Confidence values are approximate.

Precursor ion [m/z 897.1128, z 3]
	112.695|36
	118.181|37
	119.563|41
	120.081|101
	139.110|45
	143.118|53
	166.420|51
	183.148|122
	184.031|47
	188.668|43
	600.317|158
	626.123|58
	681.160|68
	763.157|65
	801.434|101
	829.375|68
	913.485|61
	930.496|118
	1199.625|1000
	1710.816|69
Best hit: GIFTSEETATENPIPTAETVVETPR [0.60]; or other [0.40]
Fragment assignments:
* 120.081 = imm. F
* 143.118 = a2
* 600.317 = y11^2+
* 801.434 = y7
* 930.496 = y8
* 1199.625 = y11

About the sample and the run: Taxon: Arabidopsis thaliana. Conditions of this sample: material: leaf; extract: anti-GFP immunoprecipitate, on-bead tryptic digest. The peptides result from digestion with trypsin. MS/MS acquired on LTQ Orbitrap.